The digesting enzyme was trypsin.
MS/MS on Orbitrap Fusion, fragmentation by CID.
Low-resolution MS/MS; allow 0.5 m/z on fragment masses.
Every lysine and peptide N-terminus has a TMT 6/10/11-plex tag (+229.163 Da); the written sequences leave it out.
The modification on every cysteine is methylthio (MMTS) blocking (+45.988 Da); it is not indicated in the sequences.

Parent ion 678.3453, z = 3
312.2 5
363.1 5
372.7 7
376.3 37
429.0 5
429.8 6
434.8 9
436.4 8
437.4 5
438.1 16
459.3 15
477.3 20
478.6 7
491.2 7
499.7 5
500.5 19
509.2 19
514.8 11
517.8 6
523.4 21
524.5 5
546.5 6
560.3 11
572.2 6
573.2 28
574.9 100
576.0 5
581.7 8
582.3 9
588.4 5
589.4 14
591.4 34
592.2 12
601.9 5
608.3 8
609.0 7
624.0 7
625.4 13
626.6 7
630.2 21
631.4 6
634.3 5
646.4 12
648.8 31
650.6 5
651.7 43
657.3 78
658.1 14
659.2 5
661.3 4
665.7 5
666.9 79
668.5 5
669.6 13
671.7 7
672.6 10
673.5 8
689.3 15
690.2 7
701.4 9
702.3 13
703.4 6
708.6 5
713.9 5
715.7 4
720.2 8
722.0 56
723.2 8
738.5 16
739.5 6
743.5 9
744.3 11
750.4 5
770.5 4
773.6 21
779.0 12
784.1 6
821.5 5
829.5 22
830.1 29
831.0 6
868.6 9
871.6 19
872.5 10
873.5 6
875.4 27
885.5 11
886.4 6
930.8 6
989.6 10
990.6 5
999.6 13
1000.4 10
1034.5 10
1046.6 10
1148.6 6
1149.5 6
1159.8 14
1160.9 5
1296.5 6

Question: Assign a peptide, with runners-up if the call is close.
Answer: LADTLQQCFM[+15.9949]NTK
Confidence: secure, 99%

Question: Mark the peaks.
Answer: y_1 376.3, y_2 477.3, y_3 591.4, y_4 738.5, y_5 885.5, y_6 1034.5, y_6²⁺ 517.8, y_7²⁺ 581.7, y_9²⁺ 702.3, b_5 743.5, b_6 871.6, b_6²⁺ 436.4, b_7 999.6, b_7²⁺ 500.5, b_8 1148.6, b_8²⁺ 574.9, b_9²⁺ 648.8, b_10²⁺ 722.0, b_11²⁺ 779.0, b_12²⁺ 829.5, y_2-H2O 459.3, precursor-H2O³⁺ 672.6, y_3 iso1 592.2, y_4 iso1 739.5, b_6 iso1 872.5, y_5 iso1 886.4, b_7 iso1 1000.4

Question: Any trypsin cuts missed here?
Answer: No site was missed.

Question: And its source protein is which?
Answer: FYVE and coiled-coil domain-containing protein 1 (FYCO1, Q9BQS8), residues 117 to 129.

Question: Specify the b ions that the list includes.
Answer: b5, b6, b7, b8, b9, b10, b11 and b12.